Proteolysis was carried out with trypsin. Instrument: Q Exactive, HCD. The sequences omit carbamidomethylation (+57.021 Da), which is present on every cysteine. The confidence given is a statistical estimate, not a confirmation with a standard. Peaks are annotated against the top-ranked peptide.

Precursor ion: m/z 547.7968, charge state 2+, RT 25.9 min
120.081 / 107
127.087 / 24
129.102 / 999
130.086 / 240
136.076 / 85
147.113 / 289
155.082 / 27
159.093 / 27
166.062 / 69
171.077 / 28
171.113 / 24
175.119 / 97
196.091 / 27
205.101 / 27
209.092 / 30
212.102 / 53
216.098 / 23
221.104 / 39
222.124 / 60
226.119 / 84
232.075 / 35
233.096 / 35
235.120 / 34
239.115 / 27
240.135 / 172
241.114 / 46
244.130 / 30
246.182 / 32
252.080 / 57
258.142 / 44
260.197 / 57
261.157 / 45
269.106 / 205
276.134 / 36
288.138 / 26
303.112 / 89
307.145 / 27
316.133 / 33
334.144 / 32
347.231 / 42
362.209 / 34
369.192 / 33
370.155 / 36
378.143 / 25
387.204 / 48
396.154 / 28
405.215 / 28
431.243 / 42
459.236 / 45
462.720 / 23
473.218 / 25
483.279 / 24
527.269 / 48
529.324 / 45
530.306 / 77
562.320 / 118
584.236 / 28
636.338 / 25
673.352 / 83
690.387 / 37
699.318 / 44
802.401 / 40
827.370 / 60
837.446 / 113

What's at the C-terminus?
Residue: lysine (K).

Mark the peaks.
  147.113 y1 +K
  260.197 y2 +L
  347.231 y3 +S
  562.320 y6 +GGT
  690.387 y7 +Q
  837.446 y8 +F
  483.279 y9 2+ +K
  258.142 b2 +EK
  405.215 b3 +F
  129.102 y1-H2O
  130.086 y1-NH3
  431.243 y4-NH3
  673.352 y7-NH3
  240.135 b2-H2O
  241.114 b2-NH3
  387.204 b3-H2O
  216.098 internal GGT
  120.081 imm. F

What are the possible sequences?
EKFQGGTSLK
Posterior probability: 99%

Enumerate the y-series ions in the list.
y1, y2, y3, y6, y7, y8 and y9.

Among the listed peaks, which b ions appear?
b2 and b3.

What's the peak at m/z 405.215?
m/z 405.215: b3, the first 3 residues (EKF), charge 1+.

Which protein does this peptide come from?
BppU N-terminal domain-containing protein (TDE_1148, Q73NK4), residues 48 to 57.